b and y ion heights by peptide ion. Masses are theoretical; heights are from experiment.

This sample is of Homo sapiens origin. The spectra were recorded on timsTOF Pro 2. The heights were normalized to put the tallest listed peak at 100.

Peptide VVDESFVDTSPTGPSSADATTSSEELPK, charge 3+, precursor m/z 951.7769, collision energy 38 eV
244.166; 77 y(2) | 357.250; 92 y(3) | 530.246; 31 b(5) | 677.314; 62 b(6) | 702.367; 77 y(6) | 760.360; 86 y(15) 2+
776.383; 100 b(7) | 788.870; 60 y(16) 2+ | 887.921; 67 y(18) 2+ | 890.447; 55 y(8) | 891.409; 11 b(8) | 931.437; 71 y(19) 2+
991.494; 30 y(9) | 992.457; 45 b(9) | 1039.474; 69 y(21) 2+ | 1062.531; 25 y(10) | 1079.489; 36 b(10) | 1089.008; 69 y(22) 2+
1277.590; 12 b(12) | 1334.611; 98 b(13)

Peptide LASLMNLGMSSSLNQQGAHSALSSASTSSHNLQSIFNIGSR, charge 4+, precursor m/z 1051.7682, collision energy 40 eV
272.160; 34 b(3) | 319.172; 27 y(3) | 385.245; 33 b(4) | 432.257; 19 y(4) | 516.285; 34 b(5) | 546.299; 18 y(5)
624.838; 12 y(11) 2+ | 630.328; 48 b(6) | 693.368; 9 y(6) | 736.884; 20 y(13) 2+ | 743.412; 100 b(7) | 800.433; 10 b(8)
806.452; 11 y(7) | 830.924; 20 y(15) 2+ | 874.440; 15 y(16) 2+ | 893.484; 15 y(8) | 909.958; 19 y(17) 2+ | 931.474; 26 b(9)
953.474; 12 y(18) 2+ | 996.990; 5 y(19) 2+ | 1014.485; 24 b(20) 2+ | 1018.506; 11 b(10) | 1021.543; 14 y(9) | 1050.004; 19 b(21) 2+
1053.532; 32 y(20) 2+ | 1089.051; 18 y(21) 2+ | 1105.538; 5 b(11) | 1106.546; 5 b(22) 2+ | 1132.567; 28 y(22) 2+ | 1134.627; 7 y(10)
1192.570; 47 b(12) | 1193.578; 18 b(24) 2+ | 1201.096; 15 y(23) 2+ | 1248.670; 6 y(11) | 1265.126; 14 y(25) 2+ | 1272.613; 20 b(26) 2+
1305.654; 3 b(13) | 1329.155; 33 y(26) 2+ | 1393.184; 12 y(27) 2+ | 1419.697; 7 b(14) | 1450.206; 10 y(28) 2+ | 1559.792; 15 y(14)

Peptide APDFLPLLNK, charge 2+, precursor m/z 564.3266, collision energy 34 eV
261.156; 21 y(2) | 284.124; 100 b(3) | 374.240; 36 y(3) | 431.193; 65 b(4) | 487.324; 43 y(4) | 544.277; 23 b(5)
584.377; 64 y(5) | 697.461; 62 y(6) | 754.413; 35 b(7) | 844.529; 21 y(7) | 959.556; 61 y(8) | 1056.609; 60 y(9)

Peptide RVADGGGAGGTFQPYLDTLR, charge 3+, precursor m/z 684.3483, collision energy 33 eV
250.135; 18 b(5) 2+ | 256.177; 22 b(2) | 342.675; 36 b(8) 2+ | 371.186; 23 b(9) 2+ | 389.251; 33 y(3) | 439.243; 21 y(7) 2+
442.241; 11 b(4) | 450.220; 20 b(11) 2+ | 504.278; 8 y(4) | 523.754; 28 b(12) 2+ | 556.284; 12 b(6) | 613.305; 11 b(7)
617.362; 18 y(5) | 684.342; 9 b(8) | 684.351; 26 y(12) 2+ | 741.364; 25 b(9) | 748.381; 15 y(14) 2+ | 780.425; 28 y(6)
798.385; 20 b(10) | 877.478; 100 y(7) | 882.421; 33 b(18) 2+ | 899.433; 21 b(11) | 1005.536; 15 y(8) | 1046.501; 12 b(12)
1174.560; 21 b(13)

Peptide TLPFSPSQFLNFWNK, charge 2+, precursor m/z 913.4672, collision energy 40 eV
261.156; 47 y(2) | 447.235; 100 y(3) | 708.346; 50 y(5) | 858.436; 20 b(8) | 1183.589; 79 y(9) | 1232.631; 58 b(11)
1280.642; 48 y(10) | 1367.674; 18 y(11) | 1514.743; 24 y(12)

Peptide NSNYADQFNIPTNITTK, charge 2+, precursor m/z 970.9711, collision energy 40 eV
202.082; 65 b(2) | 316.125; 69 b(3) | 349.208; 22 y(3) | 462.292; 63 y(4) | 479.188; 40 b(4) | 550.226; 39 b(5)
576.335; 9 y(5) | 665.253; 37 b(6) | 677.383; 55 y(6) | 774.436; 100 y(7) | 793.311; 17 b(7) | 887.520; 85 y(8)
940.380; 39 b(8) | 1001.563; 33 y(9) | 1054.422; 18 b(9) | 1148.631; 47 y(10) | 1167.506; 20 b(10) | 1391.717; 43 y(12)
1462.754; 18 y(13) | 1592.734; 27 b(14)